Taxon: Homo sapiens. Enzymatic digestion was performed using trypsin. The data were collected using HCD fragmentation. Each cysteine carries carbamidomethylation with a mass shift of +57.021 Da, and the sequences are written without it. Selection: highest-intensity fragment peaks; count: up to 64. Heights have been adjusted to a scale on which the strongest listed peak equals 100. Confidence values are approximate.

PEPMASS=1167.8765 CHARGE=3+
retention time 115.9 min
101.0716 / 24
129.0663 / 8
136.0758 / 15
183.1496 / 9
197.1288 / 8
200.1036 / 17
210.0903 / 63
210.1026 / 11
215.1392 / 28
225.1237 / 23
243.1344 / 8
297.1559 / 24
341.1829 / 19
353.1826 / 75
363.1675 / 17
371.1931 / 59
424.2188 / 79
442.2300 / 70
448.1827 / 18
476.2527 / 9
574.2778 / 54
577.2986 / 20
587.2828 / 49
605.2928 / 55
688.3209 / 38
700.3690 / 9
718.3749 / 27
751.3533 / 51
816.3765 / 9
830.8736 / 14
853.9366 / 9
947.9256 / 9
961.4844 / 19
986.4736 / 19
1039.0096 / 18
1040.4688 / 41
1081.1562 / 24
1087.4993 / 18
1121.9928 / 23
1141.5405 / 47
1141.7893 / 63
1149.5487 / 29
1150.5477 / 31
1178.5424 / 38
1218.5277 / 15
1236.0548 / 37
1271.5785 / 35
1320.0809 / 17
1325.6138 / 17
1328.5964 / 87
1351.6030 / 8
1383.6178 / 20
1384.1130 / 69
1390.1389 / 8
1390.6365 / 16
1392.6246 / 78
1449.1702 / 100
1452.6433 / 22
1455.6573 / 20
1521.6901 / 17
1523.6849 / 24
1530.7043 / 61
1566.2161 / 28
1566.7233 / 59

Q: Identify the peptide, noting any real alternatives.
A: EIQAYIQNADLYGQYAHATSDYGLQNPGMNR - 0.99

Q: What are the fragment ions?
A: y26^2 = 1449.1702 | y24^2 = 1328.5964 | b4-18 = 424.2188 | y25^2 = 1392.6246 | b3-18 = 353.1826 | b4 = 442.2300 | y25-17^2 = 1384.1130 | y27^2 = 1530.7043 | b3 = 371.1931 | y28^2 M+1 = 1566.7233 | b5 = 605.2928 | y5 = 574.2778 | b5-18 = 587.2828 | y19^2 = 1040.4688 | y21^2 = 1178.5424 | y6 = 688.3209 | y22^2 = 1236.0548 | y23^2 = 1271.5785 | y10 M+1 = 1150.5477 | y10 = 1149.5487 | a2 = 215.1392 | y28^2 = 1566.2161 | b6 = 718.3749 | imm. Q = 101.0716 | y14 = 1523.6849 | b2-18 = 225.1237 | y20^2 = 1121.9928 | y13 = 1452.6433 | a5 = 577.2986 | b26-18^2 = 1455.6573 | y25-18^2 = 1383.6178 | y9 = 986.4736 | y27-18^2 = 1521.6901 | internal-QAY = 363.1675 | internal-QA = 200.1036 | y24-17^2 = 1320.0809 | imm. Y = 136.0758 | y15^2 = 830.8736 | internal-IQAY = 476.2527 | y7 = 816.3765 | b6-18 = 700.3690 | y17^2 = 947.9256 | b2 = 243.1344 | y12 = 1351.6030